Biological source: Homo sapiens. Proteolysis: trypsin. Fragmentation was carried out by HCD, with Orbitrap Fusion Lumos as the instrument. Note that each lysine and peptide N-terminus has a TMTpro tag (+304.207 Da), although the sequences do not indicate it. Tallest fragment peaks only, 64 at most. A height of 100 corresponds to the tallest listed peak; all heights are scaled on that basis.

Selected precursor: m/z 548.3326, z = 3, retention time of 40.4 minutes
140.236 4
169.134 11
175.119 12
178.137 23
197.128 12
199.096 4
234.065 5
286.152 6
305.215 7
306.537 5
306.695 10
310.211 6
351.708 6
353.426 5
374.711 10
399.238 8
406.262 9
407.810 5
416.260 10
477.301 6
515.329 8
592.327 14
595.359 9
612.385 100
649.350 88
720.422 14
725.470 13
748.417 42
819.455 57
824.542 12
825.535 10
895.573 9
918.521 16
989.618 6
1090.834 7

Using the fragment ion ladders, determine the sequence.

Neutral mass 1641.976 Da (precursor m/z 548.3326, 3+).

For the y series, read from the C-terminus and start from water plus a proton (19.018):
y1 175.119: +156.101 = R
y3 416.260: +241.141 = a gap, perhaps L/I + Q
y4 515.329: +99.069 = V
y5 612.385: +97.056 = P
y6 725.470: +113.085 = L/I
y7 824.542: +99.072 = V
y8 895.573: +71.031 = A
Delta (MH+ - last y): 747.41 = unidentified residues

Take a proton (1.007) as the start and read the b series from the N-terminus:
b1 406.262: +405.255 = T with the terminal +304.21
b2 477.301: +71.039 = A
b3 592.327: +115.026 = D
b4 649.350: +57.023 = G
b5 748.417: +99.067 = V
b6 819.455: +71.038 = A
b7 918.521: +99.066 = V

Partial sequence: TADGVAVLPV[gap 241.141]R. Read L as L or I.

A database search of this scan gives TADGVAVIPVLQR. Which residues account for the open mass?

241.141 Da is LQ, whose residues add up to 241.143.
The peptide's calculated mass is 1641.974 Da.

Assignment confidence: very high
Assigned peaks:
internal PV-CO: 169.134
y1: 175.119
internal PV: 197.128
y2-NH3: 286.152
tag ion: 305.215
y5^2+: 306.695
internal VIP: 310.211
y3-NH3: 399.238
b1: 406.262
y3: 416.260
b2: 477.301
y4: 515.329
b3: 592.327
y5-NH3: 595.359
y5: 612.385
b4: 649.350
a5: 720.422
y6: 725.470
b5: 748.417
b6: 819.455
y7: 824.542
y8: 895.573
b7: 918.521